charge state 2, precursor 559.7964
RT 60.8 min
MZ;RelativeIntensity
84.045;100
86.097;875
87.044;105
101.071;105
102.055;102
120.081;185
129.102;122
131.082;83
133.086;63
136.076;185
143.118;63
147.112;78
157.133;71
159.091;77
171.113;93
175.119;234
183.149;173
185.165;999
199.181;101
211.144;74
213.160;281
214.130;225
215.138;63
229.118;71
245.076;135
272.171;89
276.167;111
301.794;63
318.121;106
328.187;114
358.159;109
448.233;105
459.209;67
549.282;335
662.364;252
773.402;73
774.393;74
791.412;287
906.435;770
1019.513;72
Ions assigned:
mz,ion
175.12,y(1)
448.23,y(3)
549.28,y(4)
662.36,y(5)
791.41,y(6)
906.44,y(7)
1019.51,y(8)
213.16,b(2)
328.19,b(3)
318.12,y(2)-NH3
773.40,y(6)-H2O
185.17,a(2)
215.14,int IT
229.12,int LD
245.08,int DE
358.16,int LDE
459.21,int DEIT
84.05,imm. E-H2O
86.10,imm. L/I
102.06,imm. E
Proposed sequence: VLDEITLC(+57.02)R (possible, 50%); or VLDELTLC(+57.02)R (possible, 50%)
Leucine and isoleucine cannot be told apart here.
Neutral mass: 1117.578 Da

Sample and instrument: Species listed for the study: Bos taurus and Mus musculus. Sample conditions: material: retina serial section; section number: 1. The sample was digested using trypsin. Spectra from Q Exactive HF, fragmentation method HCD.